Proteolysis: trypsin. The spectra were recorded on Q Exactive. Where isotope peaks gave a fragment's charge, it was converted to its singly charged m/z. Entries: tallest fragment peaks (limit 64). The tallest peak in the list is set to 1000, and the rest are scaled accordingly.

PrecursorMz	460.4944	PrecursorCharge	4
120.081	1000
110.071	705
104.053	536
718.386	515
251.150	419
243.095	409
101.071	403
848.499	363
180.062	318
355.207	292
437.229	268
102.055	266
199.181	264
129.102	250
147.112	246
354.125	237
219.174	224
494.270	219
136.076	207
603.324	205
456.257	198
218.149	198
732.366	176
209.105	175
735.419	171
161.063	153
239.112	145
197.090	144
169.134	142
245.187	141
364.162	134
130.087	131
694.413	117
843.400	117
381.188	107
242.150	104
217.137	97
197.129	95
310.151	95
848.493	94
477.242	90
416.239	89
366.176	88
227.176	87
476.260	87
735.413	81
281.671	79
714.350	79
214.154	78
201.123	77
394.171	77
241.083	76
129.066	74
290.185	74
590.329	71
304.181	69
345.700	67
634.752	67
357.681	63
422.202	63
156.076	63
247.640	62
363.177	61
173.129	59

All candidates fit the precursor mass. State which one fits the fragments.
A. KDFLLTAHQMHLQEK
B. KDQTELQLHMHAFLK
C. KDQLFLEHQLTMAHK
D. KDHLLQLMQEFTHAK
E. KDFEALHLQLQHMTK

Choice D (KDHLLQLMQEFTHAK).

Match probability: 99%
Fragment matches: 147.112 y1 | 218.149 y2 | 355.207 y3 | 456.257 y4 | 603.324 y5 | 732.366 y6 | 381.188 b3 | 494.270 b4 | 247.640 b4^2 | 304.181 b5^2 | 735.413 b6 | 848.499 b7 | 129.102 y1-18 | 130.087 y1-17 | 201.123 y2-17 | 714.350 y6-18 | 357.681 y6-18^2 | 843.400 y7-17 | 422.202 y7-17^2 | 363.177 b3-18 | 364.162 b3-17 | 476.260 b4-18 | 477.242 b4-17 | 590.329 b5-17 | 718.386 b6-17 | 416.239 b7-17^2 | 199.181 int LL-28 | 209.105 int HA | 214.154 int LQ-28 | 227.176 int LL | 239.112 int TH | 242.150 int LQ | 251.150 int HL | 310.151 int THA | 366.176 int DHL | 101.071 Q immonium | 102.055 E immonium | 104.053 M immonium | 110.071 H immonium | 120.081 F immonium